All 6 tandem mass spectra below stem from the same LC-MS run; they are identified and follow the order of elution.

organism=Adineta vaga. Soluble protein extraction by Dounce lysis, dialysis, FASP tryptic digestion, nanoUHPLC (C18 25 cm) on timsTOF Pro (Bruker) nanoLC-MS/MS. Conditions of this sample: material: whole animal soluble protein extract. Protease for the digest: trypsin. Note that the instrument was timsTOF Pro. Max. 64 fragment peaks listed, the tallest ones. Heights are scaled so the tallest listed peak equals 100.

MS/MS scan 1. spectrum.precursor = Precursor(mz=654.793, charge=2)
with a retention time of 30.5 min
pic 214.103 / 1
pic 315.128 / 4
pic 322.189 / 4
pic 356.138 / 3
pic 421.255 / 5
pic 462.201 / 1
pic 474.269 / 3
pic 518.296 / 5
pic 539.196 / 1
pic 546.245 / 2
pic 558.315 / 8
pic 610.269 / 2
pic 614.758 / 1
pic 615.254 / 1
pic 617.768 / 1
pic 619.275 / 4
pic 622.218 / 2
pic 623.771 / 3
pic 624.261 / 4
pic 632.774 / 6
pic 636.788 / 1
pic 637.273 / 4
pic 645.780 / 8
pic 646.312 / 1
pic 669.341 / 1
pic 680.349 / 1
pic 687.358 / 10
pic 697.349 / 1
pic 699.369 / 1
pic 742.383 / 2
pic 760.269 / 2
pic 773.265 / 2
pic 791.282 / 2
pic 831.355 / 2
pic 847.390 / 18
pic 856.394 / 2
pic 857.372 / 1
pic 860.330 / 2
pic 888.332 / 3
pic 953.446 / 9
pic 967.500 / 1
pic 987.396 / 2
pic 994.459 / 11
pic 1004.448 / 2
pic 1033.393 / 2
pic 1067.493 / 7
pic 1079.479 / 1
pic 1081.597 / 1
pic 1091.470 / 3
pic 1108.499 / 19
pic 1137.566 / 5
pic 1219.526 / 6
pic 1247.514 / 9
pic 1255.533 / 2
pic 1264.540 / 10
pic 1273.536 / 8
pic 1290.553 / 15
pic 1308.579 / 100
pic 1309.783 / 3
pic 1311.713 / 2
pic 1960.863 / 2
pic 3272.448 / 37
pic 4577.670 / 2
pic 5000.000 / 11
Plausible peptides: {"AENFC(cam)EHVFR": "near certain"}
Modified residues: carbamidomethylation on C5
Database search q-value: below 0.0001
Fragment ions: b3 315.128, y2 322.189, y3 421.255, b4 462.201, y8-NH3(2+) 546.245, y4 558.315, y9-H2O(2+) 610.269, y9(2+) 619.275, y5-H2O 669.341, y5 687.358, y6 847.390, a7 860.330, b7 888.332, b8 987.396, y7 994.459, y8-NH3 1091.470, y8 1108.499, y9-H2O 1219.526, prec 1308.579

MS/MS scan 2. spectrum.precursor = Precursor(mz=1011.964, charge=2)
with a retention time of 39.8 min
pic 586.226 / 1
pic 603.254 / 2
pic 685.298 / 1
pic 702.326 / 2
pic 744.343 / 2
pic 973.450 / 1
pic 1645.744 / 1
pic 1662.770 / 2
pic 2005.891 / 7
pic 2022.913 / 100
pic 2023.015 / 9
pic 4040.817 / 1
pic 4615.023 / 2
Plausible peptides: {"C(cam)SIQNVNSFTQHDSVMR": "very likely"}
Modified residues: carbamidomethylation on C1
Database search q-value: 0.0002
Fragment ions: b5-NH3 586.226, b5 603.254, b6-NH3 685.298, b6 702.326, y6 744.343, y8 973.450, y14-NH3 1645.744, y14 1662.770, prec 2022.913

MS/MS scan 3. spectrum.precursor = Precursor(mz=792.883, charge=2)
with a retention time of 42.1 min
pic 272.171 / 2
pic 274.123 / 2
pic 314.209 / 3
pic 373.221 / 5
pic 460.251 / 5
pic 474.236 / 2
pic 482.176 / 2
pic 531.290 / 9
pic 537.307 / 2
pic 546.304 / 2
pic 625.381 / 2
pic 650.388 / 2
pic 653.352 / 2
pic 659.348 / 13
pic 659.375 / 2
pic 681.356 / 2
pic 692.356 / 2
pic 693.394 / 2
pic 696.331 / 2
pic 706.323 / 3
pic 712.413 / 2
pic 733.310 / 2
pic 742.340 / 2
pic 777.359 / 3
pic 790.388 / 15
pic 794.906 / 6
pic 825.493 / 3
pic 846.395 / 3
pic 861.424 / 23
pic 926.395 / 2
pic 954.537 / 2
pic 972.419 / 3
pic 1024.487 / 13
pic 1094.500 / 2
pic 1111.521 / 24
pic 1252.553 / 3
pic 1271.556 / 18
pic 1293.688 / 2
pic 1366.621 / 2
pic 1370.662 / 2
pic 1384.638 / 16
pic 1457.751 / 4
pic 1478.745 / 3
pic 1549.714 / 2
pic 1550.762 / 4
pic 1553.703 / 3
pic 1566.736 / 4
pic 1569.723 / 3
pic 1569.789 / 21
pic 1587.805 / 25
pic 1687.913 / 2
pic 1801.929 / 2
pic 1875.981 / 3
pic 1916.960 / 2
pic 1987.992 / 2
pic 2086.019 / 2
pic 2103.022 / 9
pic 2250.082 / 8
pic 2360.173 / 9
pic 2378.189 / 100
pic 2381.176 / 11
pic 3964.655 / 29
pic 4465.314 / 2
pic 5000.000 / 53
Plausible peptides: {"TVLC(cam)SYAMQASTPR": "near certain"}
Modified residues: carbamidomethylation on C4
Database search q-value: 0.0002
Fragment ions: y2 272.171, b3 314.209, y3 373.221, y4 460.251, b4 474.236, y5 531.290, y6 659.348, b6-H2O 706.323, b7-H2O 777.359, y7 790.388, y8 861.424, y9 1024.487, y10-NH3 1094.500, y10 1111.521, y11 1271.556, y12-H2O 1366.621, y12 1384.638

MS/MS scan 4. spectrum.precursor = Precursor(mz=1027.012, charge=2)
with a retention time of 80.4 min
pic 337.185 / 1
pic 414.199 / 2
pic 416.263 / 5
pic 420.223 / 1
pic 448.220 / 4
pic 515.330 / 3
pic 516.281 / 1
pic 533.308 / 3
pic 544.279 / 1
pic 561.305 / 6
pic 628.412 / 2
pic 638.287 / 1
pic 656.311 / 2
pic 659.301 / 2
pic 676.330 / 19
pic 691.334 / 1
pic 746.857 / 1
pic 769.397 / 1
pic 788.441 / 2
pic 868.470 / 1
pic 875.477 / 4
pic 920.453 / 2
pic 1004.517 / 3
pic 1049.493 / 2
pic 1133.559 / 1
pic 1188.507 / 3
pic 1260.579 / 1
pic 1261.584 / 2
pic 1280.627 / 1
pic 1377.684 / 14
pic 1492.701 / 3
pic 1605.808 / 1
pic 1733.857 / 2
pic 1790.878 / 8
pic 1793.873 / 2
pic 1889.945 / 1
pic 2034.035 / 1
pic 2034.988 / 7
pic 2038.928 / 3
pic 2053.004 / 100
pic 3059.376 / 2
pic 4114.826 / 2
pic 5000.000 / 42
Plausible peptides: {"YVGQLDPFEESC(cam)LVQLR": "near certain"}
Modified residues: carbamidomethylation on C12
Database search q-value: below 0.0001
Fragment ions: internal-GQLD 414.199, y3 416.263, a4 420.223, b4 448.220, y4 515.330, a5 533.308, b5-NH3 544.279, b5 561.305, y5 628.412, b6-NH3 659.301, b6 676.330, y12(2+) 746.857, y6 788.441, y7 875.477, b8 920.453, y8 1004.517, b9 1049.493, y9 1133.559, y10 1280.627, y11 1377.684, y12 1492.701, y13 1605.808, y14 1733.857, y15 1790.878, y16 1889.945, prec 2053.004

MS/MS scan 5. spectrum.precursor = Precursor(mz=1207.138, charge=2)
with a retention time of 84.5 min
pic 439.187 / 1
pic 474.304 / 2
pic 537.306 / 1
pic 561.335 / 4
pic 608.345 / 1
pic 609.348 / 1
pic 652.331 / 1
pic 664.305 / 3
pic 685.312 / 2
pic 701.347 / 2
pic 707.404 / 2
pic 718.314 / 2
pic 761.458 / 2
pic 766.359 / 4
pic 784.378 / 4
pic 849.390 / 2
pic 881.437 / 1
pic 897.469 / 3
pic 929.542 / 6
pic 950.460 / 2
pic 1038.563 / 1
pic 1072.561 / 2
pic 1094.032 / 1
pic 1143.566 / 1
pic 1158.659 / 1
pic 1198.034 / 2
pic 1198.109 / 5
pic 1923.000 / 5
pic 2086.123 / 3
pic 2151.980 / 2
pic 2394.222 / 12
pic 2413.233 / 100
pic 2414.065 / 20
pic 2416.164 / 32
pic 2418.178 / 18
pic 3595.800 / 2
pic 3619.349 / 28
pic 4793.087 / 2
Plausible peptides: {"EAQLNEVLSASNLDPASLSVVTR": "very likely"}
Modified residues: none
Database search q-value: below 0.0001
Fragment ions: y4 474.304, y5 561.335, b6 685.312, y7 761.458, b7 784.378, b8 897.469, y9 929.542

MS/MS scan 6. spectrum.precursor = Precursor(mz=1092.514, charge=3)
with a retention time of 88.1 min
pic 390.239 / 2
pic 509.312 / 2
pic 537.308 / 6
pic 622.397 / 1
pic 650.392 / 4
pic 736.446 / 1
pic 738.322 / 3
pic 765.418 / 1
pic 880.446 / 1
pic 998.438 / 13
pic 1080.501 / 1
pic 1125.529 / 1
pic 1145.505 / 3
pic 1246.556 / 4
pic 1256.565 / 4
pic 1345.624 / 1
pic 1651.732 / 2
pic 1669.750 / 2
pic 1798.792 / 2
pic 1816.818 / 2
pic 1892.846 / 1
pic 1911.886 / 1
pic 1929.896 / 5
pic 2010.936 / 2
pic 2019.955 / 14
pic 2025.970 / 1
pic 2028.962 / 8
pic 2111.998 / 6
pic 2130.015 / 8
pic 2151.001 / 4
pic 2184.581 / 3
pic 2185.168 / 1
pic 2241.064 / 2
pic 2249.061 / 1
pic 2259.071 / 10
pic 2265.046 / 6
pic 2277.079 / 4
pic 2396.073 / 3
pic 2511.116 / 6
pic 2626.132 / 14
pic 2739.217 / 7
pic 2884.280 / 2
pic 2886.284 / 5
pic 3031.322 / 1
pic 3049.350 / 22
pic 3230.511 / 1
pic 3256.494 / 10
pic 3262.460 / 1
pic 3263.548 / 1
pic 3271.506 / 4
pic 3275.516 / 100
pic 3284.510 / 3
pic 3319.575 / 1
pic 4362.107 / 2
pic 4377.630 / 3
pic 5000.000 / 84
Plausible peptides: {"IIYFIDDMNMPEVDQYYTC(cam)QPHTLLR": "very likely"}
Modified residues: carbamidomethylation on C19
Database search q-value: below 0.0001
Fragment ions: b3 390.239, a4 509.312, b4 537.308, a5 622.397, b5 650.392, y6 736.446, b6 765.418, b7 880.446, b9 1125.529, b10 1256.565, y16 2019.955, y17 2151.001, y18 2265.046, y19 2396.073, y20 2511.116, y21 2626.132, y22 2739.217, y23 2886.284, y24-H2O 3031.322, y24 3049.350, prec 3275.516